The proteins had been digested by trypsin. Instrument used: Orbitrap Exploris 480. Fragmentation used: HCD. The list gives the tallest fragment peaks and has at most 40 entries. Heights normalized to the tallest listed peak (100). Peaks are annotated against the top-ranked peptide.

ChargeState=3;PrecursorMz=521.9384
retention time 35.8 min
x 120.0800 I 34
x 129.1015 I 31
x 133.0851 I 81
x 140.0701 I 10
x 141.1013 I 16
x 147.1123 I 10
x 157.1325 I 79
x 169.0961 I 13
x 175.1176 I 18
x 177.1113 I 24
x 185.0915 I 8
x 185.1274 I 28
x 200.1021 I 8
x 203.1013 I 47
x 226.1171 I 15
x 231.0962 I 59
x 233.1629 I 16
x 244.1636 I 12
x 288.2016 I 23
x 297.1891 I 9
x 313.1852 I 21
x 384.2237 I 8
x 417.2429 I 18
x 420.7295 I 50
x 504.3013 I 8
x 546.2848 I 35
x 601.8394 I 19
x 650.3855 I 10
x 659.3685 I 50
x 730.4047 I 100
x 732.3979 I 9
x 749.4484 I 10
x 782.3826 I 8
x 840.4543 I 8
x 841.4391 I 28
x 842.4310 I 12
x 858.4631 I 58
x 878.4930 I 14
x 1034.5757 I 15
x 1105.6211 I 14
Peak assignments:
mz,ion
147.11,y1
650.39,y5
749.45,y6
878.49,y7
1034.58,y9
1105.62,y10
601.84,y11(2+)
231.10,b2
129.10,y1-H2O
203.10,a2
226.12,internal PAG
120.08,immonium F
Interpretation: TEMPAGVEVEFKVK (prob. 99%)
Monoisotopic mass: 1562.8014 Da | Share of listed intensity explained: 27% | Bonds covered: 8 of 13 | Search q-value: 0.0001 | Neutral mass: 1562.793 Da | Order not fixed by the main ion series: T1-E2, G6-V7, E10-V13
Another precursor seems to contribute: ALQALEELR [z=2] - y1 175.12, b2 185.13, y2 288.20, b3 313.19, b4 384.22, y3 417.24, y4 546.28, y5 659.37, y6 730.40, y7 858.46